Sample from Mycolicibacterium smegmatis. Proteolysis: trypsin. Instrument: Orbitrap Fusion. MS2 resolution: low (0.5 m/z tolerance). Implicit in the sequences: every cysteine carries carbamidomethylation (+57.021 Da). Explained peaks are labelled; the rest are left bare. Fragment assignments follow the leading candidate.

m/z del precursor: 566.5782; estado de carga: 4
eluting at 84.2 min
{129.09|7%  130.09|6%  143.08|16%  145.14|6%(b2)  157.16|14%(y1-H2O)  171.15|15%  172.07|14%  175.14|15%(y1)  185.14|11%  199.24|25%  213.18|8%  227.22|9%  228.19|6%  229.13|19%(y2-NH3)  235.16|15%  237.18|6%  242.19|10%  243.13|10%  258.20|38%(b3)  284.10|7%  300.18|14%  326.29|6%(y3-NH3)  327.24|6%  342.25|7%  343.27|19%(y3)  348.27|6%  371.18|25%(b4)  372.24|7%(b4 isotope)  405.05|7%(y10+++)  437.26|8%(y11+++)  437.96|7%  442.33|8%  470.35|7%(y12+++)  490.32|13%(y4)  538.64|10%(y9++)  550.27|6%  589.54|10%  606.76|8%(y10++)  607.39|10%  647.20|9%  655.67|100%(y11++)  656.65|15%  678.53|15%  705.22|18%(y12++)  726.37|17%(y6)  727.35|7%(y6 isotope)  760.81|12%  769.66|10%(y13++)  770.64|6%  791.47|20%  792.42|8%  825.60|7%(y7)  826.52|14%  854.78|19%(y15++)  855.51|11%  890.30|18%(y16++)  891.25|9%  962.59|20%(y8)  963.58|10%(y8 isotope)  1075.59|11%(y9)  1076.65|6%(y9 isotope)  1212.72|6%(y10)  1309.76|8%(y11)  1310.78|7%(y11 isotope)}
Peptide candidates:
- SGLIIAGLEVPHLHVHVFPAR picked at isotope +1, probable
Molecular formula: C106H168N30O25; Calculated monoisotopic mass: 2261.2797 Da; Precursor neutral mass: 2262.284 Da (M+1 peak)